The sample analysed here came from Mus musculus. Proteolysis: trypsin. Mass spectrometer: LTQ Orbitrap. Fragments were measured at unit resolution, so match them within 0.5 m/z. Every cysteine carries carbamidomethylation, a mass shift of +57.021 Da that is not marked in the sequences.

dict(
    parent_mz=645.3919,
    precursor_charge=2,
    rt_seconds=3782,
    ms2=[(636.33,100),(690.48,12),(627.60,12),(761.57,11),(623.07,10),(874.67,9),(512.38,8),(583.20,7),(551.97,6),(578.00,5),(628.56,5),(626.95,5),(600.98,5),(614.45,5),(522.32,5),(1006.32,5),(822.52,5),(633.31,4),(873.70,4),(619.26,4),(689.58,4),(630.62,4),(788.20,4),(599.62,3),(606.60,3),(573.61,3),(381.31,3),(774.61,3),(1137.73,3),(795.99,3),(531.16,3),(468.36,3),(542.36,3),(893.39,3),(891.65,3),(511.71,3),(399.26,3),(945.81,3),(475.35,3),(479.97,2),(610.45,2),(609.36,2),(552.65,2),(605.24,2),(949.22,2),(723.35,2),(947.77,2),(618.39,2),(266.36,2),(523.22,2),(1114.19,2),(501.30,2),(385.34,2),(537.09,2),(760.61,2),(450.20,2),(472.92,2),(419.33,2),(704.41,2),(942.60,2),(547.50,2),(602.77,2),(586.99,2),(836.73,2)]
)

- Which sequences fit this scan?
  * QSTVLAPVIDLK(+6.02) | very strong, 99%

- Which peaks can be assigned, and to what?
  266.36 y2, 381.31 y3, 399.26 b4-17, 512.38 b5-17, 636.33 precursor-18(2+), 690.48 y6, 761.57 y7, 874.67 y8, 891.65 b9-18, 1137.73 b11

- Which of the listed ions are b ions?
  b11.

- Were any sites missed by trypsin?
  No.

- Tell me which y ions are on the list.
  y2, y3, y6, y7 and y8.

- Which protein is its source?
  Splicing factor 45 (Rbm17, Q8JZX4), residues 47 to 58.